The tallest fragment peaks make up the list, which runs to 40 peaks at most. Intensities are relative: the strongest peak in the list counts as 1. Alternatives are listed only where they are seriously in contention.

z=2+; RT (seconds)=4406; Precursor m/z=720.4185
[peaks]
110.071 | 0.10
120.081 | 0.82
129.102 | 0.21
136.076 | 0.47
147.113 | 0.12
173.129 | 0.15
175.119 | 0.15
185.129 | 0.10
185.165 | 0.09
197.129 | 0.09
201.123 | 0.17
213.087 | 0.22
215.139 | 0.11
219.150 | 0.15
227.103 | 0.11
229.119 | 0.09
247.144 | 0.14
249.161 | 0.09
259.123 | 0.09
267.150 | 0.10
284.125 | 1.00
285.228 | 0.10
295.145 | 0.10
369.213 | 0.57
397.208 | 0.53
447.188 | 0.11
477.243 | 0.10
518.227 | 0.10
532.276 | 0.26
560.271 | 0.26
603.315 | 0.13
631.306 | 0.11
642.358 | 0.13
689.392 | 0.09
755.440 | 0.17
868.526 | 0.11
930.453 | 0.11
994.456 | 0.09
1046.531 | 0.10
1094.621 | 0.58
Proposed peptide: FVVPEILALPEGR, confident, 99%
Chemical formula: C68H110N16O18; Calculated mass: 1438.8184 Da; Error: +2.8 ppm; Intensity explained: 45%; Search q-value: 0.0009; Precursor neutral mass: 1438.822 Da; Order not shown by the fragments: F1-V2, P4-E5, A8-G12
Annotation: 175.119: y_1; 642.358: y_6; 755.440: y_7; 868.526: y_8; 1094.621: y_10; 247.144: b_2; 219.150: a_2; 284.125: int. PEG; 397.208: int. LPEG; 120.081: imm(F)

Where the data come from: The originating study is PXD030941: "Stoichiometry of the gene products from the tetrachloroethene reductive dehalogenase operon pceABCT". The sample was digested using trypsin. Measured on Orbitrap Exploris 480.